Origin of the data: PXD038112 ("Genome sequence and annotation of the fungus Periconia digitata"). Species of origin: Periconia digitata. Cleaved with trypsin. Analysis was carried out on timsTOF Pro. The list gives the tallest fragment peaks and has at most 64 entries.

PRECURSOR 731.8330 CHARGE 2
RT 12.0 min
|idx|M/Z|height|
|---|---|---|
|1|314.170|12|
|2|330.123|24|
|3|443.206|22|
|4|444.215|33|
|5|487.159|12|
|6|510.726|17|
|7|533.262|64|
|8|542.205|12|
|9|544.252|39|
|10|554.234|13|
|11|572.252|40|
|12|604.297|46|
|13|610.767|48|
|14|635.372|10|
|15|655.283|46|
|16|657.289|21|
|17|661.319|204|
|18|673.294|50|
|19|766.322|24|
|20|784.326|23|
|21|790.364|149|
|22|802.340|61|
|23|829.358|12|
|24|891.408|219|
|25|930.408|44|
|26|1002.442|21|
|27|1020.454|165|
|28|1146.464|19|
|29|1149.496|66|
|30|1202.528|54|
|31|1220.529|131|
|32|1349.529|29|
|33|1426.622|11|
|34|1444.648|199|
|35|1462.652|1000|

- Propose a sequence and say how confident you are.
  LEAEETEGATDAAR
Confidence in the match: very strong

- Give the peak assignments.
  * 314.170 = b3+
* 443.206 = b4+
* 510.726 = y10++
* 533.262 = y5+
* 544.252 = a5+
* 554.234 = b5-H2O+
* 572.252 = b5+
* 604.297 = y6+
* 610.767 = y12++
* 655.283 = b6-H2O+
* 661.319 = y7+
* 673.294 = b6+
* 784.326 = b7-H2O+
* 790.364 = y8+
* 802.340 = b7+
* 891.408 = y9+
* 930.408 = b9+
* 1002.442 = y10-H2O+
* 1020.454 = y10+
* 1146.464 = b11+
* 1149.496 = y11+
* 1202.528 = y12-H2O+
* 1220.529 = y12+
* 1462.652 = prec+